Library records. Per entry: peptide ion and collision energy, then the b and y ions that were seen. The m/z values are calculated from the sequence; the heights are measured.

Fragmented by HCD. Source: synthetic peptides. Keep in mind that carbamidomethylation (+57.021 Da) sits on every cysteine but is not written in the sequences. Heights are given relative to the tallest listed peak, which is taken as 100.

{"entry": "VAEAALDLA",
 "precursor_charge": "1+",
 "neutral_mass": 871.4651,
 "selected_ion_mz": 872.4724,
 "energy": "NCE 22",
 "moz": [171.113, 203.139, 300.155, 318.166, 371.193, 431.250, 442.230, 502.287, 555.314, 573.324, 670.341, 702.367, 773.404, 783.425],
 "I": [1, 1, 4, 1, 11, 4, 32, 8, 47, 6, 100, 5, 1, 97],
 "annotation": ["b2", "y2", "b3", "y3", "b4", "y4", "b5", "y5", "b6", "y6", "b7", "y7", "y8", "b8"]}

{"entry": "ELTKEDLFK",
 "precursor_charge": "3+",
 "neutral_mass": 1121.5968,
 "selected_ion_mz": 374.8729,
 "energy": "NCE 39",
 "moz": [147.113, 147.594, 204.136, 243.134, 294.181, 326.171, 390.219, 407.265, 440.742, 472.277, 522.292, 651.335, 779.430, 880.477],
 "I": [100, 1, 1, 2, 88, 7, 5, 20, 2, 1, 11, 22, 3, 1],
 "annotation": ["y1", "y2²⁺", "y3²⁺", "b2", "y2", "y5²⁺", "y6²⁺", "y3", "y7²⁺", "b4", "y4", "y5", "y6", "y7"]}

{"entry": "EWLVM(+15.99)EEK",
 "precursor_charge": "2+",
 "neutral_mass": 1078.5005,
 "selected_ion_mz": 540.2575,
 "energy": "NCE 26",
 "moz": [147.113, 276.155, 316.129, 326.155, 382.697, 405.198, 429.213, 475.736, 528.282, 552.233, 651.302, 675.317, 764.386, 950.465],
 "I": [7, 7, 16, 5, 36, 14, 4, 5, 1, 93, 100, 1, 82, 2],
 "annotation": ["y1", "y2", "b2", "y5²⁺", "y6²⁺", "y3", "b3", "y7²⁺", "b4", "y4", "y5", "b5", "y6", "y7"]}

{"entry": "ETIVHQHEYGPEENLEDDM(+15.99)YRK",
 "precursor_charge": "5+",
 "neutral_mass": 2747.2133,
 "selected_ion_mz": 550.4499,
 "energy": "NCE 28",
 "moz": [147.113, 231.098, 364.673, 400.517, 422.187, 466.277, 486.708, 543.250, 569.270, 592.258, 597.781, 600.272, 613.313, 646.307, 664.793, 708.367, 710.828, 728.340, 729.314, 775.350, 832.371, 843.367, 972.409],
 "I": [22, 9, 12, 6, 69, 8, 100, 89, 11, 17, 80, 57, 12, 9, 34, 20, 61, 10, 13, 30, 18, 20, 18],
 "annotation": ["y1", "b2", "y5²⁺", "y9³⁺", "y6²⁺", "y3", "y7²⁺", "y8²⁺", "b9²⁺", "y14³⁺", "b10²⁺", "y9²⁺", "y4", "b11²⁺", "y10²⁺", "b6", "b12²⁺", "y5", "y11²⁺", "b13²⁺", "b14²⁺", "y6", "y7"]}

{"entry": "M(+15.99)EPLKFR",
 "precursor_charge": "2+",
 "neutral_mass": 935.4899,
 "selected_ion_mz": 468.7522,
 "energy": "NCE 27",
 "moz": [175.119, 277.085, 322.187, 330.713, 374.138, 395.235, 450.282, 487.222, 563.366, 615.317, 660.419, 762.385, 789.462],
 "I": [4, 22, 8, 37, 1, 1, 7, 1, 4, 1, 100, 1, 4],
 "annotation": ["y1", "b2", "y2", "y5²⁺", "b3", "y6²⁺", "y3", "b4", "y4", "b5", "y5", "b6", "y6"]}

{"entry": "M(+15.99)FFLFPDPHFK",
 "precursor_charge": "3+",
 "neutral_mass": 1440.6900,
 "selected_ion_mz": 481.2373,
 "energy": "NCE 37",
 "moz": [147.113, 216.124, 264.650, 294.181, 295.111, 370.690, 431.240, 442.180, 528.293, 555.264, 643.320, 702.332, 740.373, 887.441, 1000.525],
 "I": [7, 4, 19, 30, 53, 11, 31, 88, 100, 6, 6, 1, 15, 3, 1],
 "annotation": ["y1", "y3²⁺", "y4²⁺", "y2", "b2", "y6²⁺", "y3", "b3", "y4", "b4", "y5", "b5", "y6", "y7", "y8"]}

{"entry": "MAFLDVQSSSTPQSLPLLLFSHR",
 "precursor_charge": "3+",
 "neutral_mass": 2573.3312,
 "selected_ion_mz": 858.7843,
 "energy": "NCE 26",
 "moz": [175.119, 203.085, 312.178, 350.153, 399.210, 463.237, 491.795, 546.278, 548.337, 578.264, 591.853, 659.362, 677.333, 704.409, 754.933, 772.446, 798.449, 805.391, 841.965, 885.481, 892.423, 949.510, 982.583, 999.044, 1056.558, 1095.667, 1113.100, 1167.535, 1182.699, 1186.634, 1407.811],
 "I": [13, 31, 4, 72, 11, 12, 35, 26, 4, 31, 2, 20, 21, 59, 10, 10, 14, 17, 22, 52, 8, 61, 100, 29, 44, 5, 15, 6, 10, 14, 20],
 "annotation": ["y1", "b2", "y2", "b3", "y3", "b4", "y8²⁺", "y4", "y9²⁺", "b5", "y10²⁺", "y5", "b6", "y12²⁺", "y13²⁺", "y6", "y14²⁺", "b7", "y15²⁺", "y16²⁺", "b8", "y17²⁺", "y8", "y18²⁺", "y19²⁺", "y9", "y20²⁺", "b11", "y10", "y21²⁺", "y12"]}

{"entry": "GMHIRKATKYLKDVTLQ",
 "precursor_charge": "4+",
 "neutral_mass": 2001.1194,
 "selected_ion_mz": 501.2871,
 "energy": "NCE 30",
 "moz": [147.076, 189.069, 260.160, 326.128, 362.208, 397.726, 433.917, 476.615, 490.277, 512.298, 514.957, 547.980, 581.663, 593.829, 605.360, 619.357, 650.371, 714.419, 723.408, 771.932, 794.445, 821.466, 871.990],
 "I": [100, 1, 12, 7, 3, 5, 1, 1, 1, 12, 7, 17, 59, 5, 8, 26, 9, 6, 2, 9, 2, 17, 12],
 "annotation": ["y1", "b2", "y2", "b3", "b6²⁺", "b7²⁺", "b11³⁺", "b12³⁺", "y8²⁺", "b9²⁺", "b13³⁺", "b14³⁺", "b15³⁺", "b10²⁺", "y15³⁺", "b16³⁺", "b11²⁺", "b12²⁺", "b6", "b13²⁺", "b7", "b14²⁺", "b15²⁺"]}

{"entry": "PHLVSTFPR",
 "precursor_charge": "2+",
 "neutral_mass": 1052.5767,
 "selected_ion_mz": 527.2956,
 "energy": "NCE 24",
 "moz": [175.119, 235.119, 272.172, 348.203, 419.240, 447.271, 478.769, 520.288, 534.303, 607.320, 635.351, 706.388, 782.420, 819.472, 956.531],
 "I": [1, 100, 4, 18, 2, 12, 71, 5, 2, 28, 1, 53, 2, 98, 4],
 "annotation": ["y1", "b2", "y2", "b3", "y3", "b4", "y8²⁺", "y4", "b5", "y5", "b6", "y6", "b7", "y7", "y8"]}

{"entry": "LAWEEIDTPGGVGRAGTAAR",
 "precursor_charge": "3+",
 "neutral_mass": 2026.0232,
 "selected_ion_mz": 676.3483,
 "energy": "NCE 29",
 "moz": [159.092, 185.128, 371.208, 380.215, 500.250, 535.297, 585.821, 629.293, 643.334, 699.876, 742.377, 764.397, 828.919, 857.404, 921.958, 957.477],
 "I": [44, 8, 9, 2, 8, 37, 65, 6, 73, 56, 6, 100, 76, 2, 32, 13],
 "annotation": ["imm(W)", "b2", "b3", "y8²⁺", "b4", "y12²⁺", "y13²⁺", "b5", "y14²⁺", "y15²⁺", "b6", "y16²⁺", "y17²⁺", "b7", "y18²⁺", "y19²⁺"]}

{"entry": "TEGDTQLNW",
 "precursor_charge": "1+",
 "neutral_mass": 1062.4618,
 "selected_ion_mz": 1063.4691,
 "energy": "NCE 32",
 "moz": [205.097, 231.098, 288.119, 319.140, 403.146, 432.224, 504.194, 560.283, 632.252, 745.336, 859.379],
 "I": [11, 74, 25, 30, 100, 8, 41, 3, 52, 31, 4],
 "annotation": ["y1", "b2", "b3", "y2", "b4", "y3", "b5", "y4", "b6", "b7", "b8"]}

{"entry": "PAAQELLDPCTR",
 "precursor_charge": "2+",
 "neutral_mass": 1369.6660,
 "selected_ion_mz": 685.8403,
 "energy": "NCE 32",
 "moz": [169.097, 175.119, 240.134, 368.193, 497.235, 533.250, 610.320, 648.277, 723.404, 761.361, 838.430, 874.445, 1003.488, 1131.546, 1202.583, 1273.620],
 "I": [21, 3, 16, 11, 9, 100, 7, 15, 1, 19, 6, 18, 23, 11, 17, 9],
 "annotation": ["b2", "y1", "b3", "b4", "b5", "y4", "b6", "y5", "b7", "y6", "b8", "y7", "y8", "y9", "y10", "y11"]}

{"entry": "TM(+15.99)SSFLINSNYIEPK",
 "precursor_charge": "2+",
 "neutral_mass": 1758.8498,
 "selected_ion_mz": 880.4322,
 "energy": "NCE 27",
 "moz": [147.113, 244.166, 249.090, 336.122, 373.208, 423.154, 486.292, 570.223, 649.356, 683.307, 763.398, 796.391, 829.908, 850.430, 910.434, 964.473, 997.466, 1077.557, 1111.509, 1190.642, 1274.572, 1337.710, 1387.656, 1424.742, 1511.774, 1516.699],
 "I": [4, 66, 53, 18, 22, 12, 10, 9, 10, 18, 9, 11, 1, 24, 3, 100, 1, 88, 1, 65, 5, 36, 3, 23, 66, 6],
 "annotation": ["y1", "y2", "b2", "b3", "y3", "b4", "y4", "b5", "y5", "b6", "y6", "b7", "y14²⁺", "y7", "b8", "y8", "b9", "y9", "b10", "y10", "b11", "y11", "b12", "y12", "y13", "b13"]}